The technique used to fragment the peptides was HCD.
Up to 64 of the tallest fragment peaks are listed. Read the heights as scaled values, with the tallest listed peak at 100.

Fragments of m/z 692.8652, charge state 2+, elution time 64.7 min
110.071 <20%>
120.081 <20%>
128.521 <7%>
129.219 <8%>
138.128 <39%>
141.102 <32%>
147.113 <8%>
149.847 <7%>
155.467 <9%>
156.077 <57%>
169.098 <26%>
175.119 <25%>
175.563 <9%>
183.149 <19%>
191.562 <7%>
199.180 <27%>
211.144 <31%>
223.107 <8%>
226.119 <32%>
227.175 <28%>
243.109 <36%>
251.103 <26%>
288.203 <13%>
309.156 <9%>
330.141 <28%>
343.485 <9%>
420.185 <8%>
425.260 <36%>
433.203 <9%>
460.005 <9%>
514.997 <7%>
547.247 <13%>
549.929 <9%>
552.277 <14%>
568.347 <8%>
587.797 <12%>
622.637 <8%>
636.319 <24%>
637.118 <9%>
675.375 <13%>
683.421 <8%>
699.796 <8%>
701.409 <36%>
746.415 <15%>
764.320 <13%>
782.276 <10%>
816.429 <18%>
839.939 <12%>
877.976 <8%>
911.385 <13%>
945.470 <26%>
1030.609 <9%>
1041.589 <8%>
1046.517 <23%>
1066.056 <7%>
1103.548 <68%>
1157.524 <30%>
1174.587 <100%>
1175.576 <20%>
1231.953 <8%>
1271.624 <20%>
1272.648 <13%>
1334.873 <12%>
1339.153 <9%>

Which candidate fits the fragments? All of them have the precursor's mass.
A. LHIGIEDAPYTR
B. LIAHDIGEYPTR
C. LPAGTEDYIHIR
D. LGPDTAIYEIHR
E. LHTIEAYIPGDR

C

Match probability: 99%
Ion assignments:
110.071 imm. H
141.102 int. PA-CO
169.098 int. PA
175.119 y1
183.149 a2
211.144 b2
226.119 int. PAG
288.203 y2
425.260 y3
552.277 y9(2+)
587.797 y10(2+)
636.319 y11(2+)
701.409 y5
816.429 y6
945.470 y7
1046.517 y8
1103.548 y9
1174.587 y10
1271.624 y11